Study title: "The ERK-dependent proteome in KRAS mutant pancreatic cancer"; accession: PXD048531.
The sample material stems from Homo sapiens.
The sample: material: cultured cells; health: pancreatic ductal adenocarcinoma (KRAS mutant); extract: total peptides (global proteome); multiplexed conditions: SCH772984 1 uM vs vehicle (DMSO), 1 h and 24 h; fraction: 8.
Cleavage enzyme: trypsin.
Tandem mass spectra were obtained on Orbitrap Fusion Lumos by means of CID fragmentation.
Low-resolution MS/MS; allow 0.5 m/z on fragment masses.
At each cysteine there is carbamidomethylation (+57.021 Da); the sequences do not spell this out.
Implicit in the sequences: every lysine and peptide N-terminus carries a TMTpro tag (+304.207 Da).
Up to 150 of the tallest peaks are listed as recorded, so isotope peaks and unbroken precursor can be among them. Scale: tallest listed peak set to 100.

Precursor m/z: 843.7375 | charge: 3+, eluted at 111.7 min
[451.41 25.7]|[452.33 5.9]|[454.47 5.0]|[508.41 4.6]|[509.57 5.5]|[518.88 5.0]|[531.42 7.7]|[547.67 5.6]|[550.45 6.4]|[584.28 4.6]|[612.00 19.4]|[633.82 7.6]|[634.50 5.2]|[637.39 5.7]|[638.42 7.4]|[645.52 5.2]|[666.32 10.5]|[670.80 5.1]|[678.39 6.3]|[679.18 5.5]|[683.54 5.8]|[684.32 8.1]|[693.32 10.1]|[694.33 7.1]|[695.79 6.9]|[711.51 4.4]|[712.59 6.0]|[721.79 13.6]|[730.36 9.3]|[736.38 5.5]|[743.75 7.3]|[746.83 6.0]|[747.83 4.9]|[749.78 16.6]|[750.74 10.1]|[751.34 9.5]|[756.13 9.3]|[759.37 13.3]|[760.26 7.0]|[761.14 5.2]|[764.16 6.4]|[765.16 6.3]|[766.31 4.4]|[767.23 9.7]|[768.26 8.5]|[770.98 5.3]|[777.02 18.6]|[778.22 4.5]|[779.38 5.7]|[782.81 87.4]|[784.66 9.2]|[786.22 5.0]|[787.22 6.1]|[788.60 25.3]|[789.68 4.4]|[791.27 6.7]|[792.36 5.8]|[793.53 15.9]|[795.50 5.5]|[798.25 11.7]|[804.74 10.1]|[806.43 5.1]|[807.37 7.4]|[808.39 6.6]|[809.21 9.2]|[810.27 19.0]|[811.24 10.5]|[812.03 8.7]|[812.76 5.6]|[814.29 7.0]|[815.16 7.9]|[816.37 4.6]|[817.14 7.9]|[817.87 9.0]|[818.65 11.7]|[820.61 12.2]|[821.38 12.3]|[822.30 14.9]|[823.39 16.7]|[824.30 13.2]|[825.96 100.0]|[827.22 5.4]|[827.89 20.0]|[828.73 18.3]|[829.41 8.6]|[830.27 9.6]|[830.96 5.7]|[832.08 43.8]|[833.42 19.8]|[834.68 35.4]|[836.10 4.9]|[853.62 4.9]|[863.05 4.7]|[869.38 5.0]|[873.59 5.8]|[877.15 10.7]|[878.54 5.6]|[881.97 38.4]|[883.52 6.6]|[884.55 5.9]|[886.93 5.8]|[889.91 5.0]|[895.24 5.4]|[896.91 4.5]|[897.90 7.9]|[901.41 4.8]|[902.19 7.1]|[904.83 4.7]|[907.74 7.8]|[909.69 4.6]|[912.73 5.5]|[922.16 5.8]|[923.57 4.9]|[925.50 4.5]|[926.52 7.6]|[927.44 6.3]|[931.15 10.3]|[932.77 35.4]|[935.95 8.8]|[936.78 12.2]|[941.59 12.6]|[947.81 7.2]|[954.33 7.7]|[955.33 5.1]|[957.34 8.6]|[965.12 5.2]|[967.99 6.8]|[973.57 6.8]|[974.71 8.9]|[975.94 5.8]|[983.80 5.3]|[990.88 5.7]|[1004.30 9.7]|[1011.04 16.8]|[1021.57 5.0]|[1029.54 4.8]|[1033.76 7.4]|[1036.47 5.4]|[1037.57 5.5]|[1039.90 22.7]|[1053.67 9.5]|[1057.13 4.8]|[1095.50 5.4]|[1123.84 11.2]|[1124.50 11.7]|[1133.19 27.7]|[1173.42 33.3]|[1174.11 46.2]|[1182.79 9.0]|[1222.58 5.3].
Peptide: LIDNFEGEYDYVTNEGTVF
Probability correct: 0.85
Mods: only the fixed ones; Chemical formula: C109[13C]7H166N22[15N]2O39; Precursor error: -0.5 ppm; Matched intensity: 15%; Bonds covered: 10 of 18; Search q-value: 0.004; Taxon: Homo sapiens; Measured neutral mass: 2528.191 Da; Order taken from the database: L1-I2, D3-E6, G7-E8, N14-T17
What each peak is: 531.42 b2, 666.32 y6, 693.32 b9²⁺, 767.23 y7, 832.08 b11²⁺, 881.97 b12²⁺, 932.77 b13²⁺, 1029.54 y9, 1036.47 b6, 1133.19 b17²⁺, 1173.42 b18-H2O²⁺, 1182.79 b18²⁺, 1222.58 b8